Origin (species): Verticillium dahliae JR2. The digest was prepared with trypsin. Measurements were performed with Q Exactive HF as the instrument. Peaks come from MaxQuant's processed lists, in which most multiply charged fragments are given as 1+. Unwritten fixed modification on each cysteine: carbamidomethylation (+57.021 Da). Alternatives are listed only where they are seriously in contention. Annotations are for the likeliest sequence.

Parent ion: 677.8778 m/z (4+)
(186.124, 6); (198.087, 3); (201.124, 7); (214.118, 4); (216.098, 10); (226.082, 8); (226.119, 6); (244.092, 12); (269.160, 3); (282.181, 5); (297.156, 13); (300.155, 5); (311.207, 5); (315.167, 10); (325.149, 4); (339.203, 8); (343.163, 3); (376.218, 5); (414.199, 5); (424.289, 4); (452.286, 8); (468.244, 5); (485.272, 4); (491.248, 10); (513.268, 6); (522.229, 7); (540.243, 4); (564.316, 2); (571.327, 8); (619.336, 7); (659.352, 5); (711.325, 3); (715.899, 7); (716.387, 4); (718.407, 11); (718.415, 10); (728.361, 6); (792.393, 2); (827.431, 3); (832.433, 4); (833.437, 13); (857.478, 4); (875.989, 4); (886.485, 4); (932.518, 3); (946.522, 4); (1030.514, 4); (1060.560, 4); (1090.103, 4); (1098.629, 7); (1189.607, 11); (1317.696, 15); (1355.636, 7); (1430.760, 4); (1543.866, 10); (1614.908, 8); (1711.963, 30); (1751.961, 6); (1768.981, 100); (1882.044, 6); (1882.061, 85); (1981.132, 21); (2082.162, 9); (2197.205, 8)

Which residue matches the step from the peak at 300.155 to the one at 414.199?
Here the gap is 114.044, a match for asparagine (N) with its residue mass of 114.043.

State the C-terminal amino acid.
Lysine [K].

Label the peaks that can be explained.
internal-NV-CO at 186.124, internal-NT-H2O at 198.087, internal-TV at 201.124, internal-NV at 214.118, internal-NT at 216.098, internal-EN-H2O at 226.082, internal-GPA at 226.119, internal-EN at 244.092, internal-PAL at 282.181, internal-VNT-H2O at 297.156, b3 at 300.155, internal-VNT at 315.167, internal-VEN-H2O at 325.149, internal-IGPA at 339.203, internal-VEN at 343.163, y3 at 376.218, b4 at 414.199, a5 at 485.272, y4 at 491.248, b5 at 513.268, y15+++ at 571.327, y5 at 619.336, y11++ at 659.352, b7-NH3 at 711.325, y12++ at 715.899, y6 at 718.407, b7 at 728.361, b8 at 827.431, y7 at 833.437, y16-H2O++ at 875.989, y17-H2O++ at 932.518, y8 at 946.522, y9 at 1060.560, y20-NH3++ at 1090.103, y20++ at 1098.629, y10 at 1189.607, y11 at 1317.696, y12 at 1430.760, y13 at 1543.866, y14 at 1614.908, y15 at 1711.963, y16-NH3 at 1751.961, y16 at 1768.981, y17 at 1882.061, y18 at 1981.132, y19 at 2082.162

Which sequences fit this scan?
AVENVNTVIGPALIKENIDVKDQTK
Match confidence: 99%
Competing matches: none in contention

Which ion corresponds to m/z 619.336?
m/z: 619.336 | Ion: y5 | Description: the last 5 residues (KDQTK), charge 1+

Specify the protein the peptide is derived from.
Enolase (BJF96_g7533, A0A2J8FR21), residues 65 to 89.